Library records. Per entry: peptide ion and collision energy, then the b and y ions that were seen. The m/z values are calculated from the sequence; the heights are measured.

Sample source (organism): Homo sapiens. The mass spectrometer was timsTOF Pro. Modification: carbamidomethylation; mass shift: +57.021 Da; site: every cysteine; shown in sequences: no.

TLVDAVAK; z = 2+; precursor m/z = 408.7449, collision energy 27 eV
> 317.218 / 364 "y(3)"
> 388.255 / 429 "y(4)"
> 503.282 / 999 "y(5)"
> 602.351 / 407 "y(6)"
> 715.435 / 364 "y(7)"

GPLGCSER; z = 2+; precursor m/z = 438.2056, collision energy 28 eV
> 304.162 / 705 "y(2)"
> 391.194 / 490 "y(3)"
> 551.224 / 627 "y(4)"
> 608.246 / 986 "y(5)"
> 721.330 / 999 "y(6)"
> 818.383 / 333 "y(7)"

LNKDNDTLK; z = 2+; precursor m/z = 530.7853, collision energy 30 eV
> 361.245 / 999 "y(3)"
> 471.256 / 477 "b(4)"
> 590.314 / 566 "y(5)"
> 700.326 / 471 "b(6)"
> 705.341 / 439 "y(6)"
> 801.374 / 649 "b(7)"
> 833.436 / 751 "y(7)"
> 947.479 / 980 "y(8)"